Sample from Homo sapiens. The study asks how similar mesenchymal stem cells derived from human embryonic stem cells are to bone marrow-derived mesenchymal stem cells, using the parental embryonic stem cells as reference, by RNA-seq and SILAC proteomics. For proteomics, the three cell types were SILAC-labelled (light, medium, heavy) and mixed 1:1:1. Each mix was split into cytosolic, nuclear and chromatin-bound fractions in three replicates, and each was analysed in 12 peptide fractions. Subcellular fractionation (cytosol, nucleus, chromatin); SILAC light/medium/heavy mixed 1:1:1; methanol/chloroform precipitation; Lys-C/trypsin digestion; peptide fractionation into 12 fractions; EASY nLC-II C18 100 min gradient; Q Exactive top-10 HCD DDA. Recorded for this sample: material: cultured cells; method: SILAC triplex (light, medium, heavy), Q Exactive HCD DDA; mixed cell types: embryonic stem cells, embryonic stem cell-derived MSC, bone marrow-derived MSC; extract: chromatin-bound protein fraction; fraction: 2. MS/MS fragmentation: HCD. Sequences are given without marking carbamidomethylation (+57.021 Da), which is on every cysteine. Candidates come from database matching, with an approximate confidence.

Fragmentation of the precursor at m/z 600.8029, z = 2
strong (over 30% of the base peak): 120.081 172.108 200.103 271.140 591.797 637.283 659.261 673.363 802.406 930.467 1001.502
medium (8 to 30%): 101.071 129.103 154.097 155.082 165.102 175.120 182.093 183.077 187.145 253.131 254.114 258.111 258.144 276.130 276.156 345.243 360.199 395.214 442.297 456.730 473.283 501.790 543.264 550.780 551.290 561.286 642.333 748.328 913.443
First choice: QAAQEAEINAR
Confidence: 99%
Molecular formula: C48H81N17O19
Calculated mass: 1199.5895 Da
Taxon: Homo sapiens
Order not shown by the fragments: Q1-A2, A6-E7, N9-A10
Explained peaks: {"101.071": "a(1)", "172.108": "a(2)", "175.120": "y(1)", "182.093": "b(2)-H2O", "183.077": "b(2)-NH3", "200.103": "b(2)", "253.131": "b(3)-H2O", "254.114": "b(3)-NH3", "258.111": "int. QE", "271.140": "b(3)", "360.199": "y(3)", "456.730": "y(8)-H2O++", "473.283": "y(4)", "591.797": "prec-H2O++", "673.363": "y(6)", "802.406": "y(7)", "913.443": "y(8)-NH3", "930.467": "y(8)", "1001.502": "y(9)"}